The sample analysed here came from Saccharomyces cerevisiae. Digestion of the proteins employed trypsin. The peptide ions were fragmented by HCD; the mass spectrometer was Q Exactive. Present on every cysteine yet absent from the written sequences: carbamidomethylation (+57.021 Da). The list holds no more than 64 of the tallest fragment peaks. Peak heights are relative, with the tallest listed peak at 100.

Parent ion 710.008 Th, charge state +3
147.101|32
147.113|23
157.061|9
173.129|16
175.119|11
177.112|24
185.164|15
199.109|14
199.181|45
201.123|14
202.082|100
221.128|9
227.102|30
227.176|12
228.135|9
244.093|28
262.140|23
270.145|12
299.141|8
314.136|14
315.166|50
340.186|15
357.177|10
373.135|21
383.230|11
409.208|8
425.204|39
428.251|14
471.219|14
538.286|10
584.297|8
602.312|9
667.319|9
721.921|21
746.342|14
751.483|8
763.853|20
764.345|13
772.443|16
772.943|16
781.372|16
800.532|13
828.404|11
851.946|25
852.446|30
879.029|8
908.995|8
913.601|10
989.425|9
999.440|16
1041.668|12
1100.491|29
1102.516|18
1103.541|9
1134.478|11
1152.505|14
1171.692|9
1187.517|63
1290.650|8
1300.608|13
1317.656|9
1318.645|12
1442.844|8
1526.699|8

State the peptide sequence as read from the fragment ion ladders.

The neutral mass is 2127.002 Da for the 3+ precursor at m/z 710.008.

Start at 19.018 (water plus a proton) and follow the y series from the C-terminus:
y1 147.113: +128.095 = K
y2 262.140: +115.027 = D
y3 425.204: +163.064 = Y
y4 538.286: +113.082 = L/I
y6 781.372: +243.086 = a mass that would fit D + Q, or E + N, or G + W
y(n) 999.440: +218.068 = a mass that would fit A + M(+15.99), or M + S
y(n) 1100.491: +101.051 = T
y(n) 1187.517: +87.026 = S
y(n) 1300.608: +113.091 = L/I
y(n) 1526.699: +226.091 = a mass that would fit E + P
What remains between the final y ion and the whole peptide (MH+)? 601.31 = unidentified residues

b series, reading in from the N-terminus, initial value a proton (1.007):
b2 202.082: +201.075 = a mass that would fit N + S
b3 315.166: +113.084 = L/I
b4 428.251: +113.085 = L/I
b6 602.312: +174.061 = a gap consistent with S + S
b8 828.404: +226.092 = a mass that would fit E + P

Result: <gap 201.075>LL<gap 174.061><gap 226.092>LST<gap 218.068><gap 243.086>LYDK, incomplete where a mass is shown. Any L could be I.

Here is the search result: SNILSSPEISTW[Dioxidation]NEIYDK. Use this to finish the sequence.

201.075: SN, 201.075 by calculation
174.061: SS, 174.064 by calculation
226.092: PE, 226.095 by calculation
218.068: W[Dioxidation], 218.069 by calculation
243.086: NE, 243.086 by calculation
The whole peptide comes to 2127.001 Da, against 2127.002 measured.

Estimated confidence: 90%
Marked peaks:
202.082 b2
1187.517 y9
315.166 b3
199.181 internal IL-CO
425.204 y3
227.102 internal PE
1100.491 y8
244.093 internal NE
262.140 y2
147.113 y1
763.853 y12²⁺
781.372 y6
999.440 y7
173.129 internal LS-CO
340.186 internal PEI
314.136 internal SPE
201.123 internal LS
199.109 internal PE-CO
428.251 b4
764.345 y6-NH3
1300.608 y10
227.176 internal IL
828.404 b8
538.286 y4
357.177 internal NEI
602.312 b6
228.135 internal NI
1526.699 y12
584.297 b6-H2O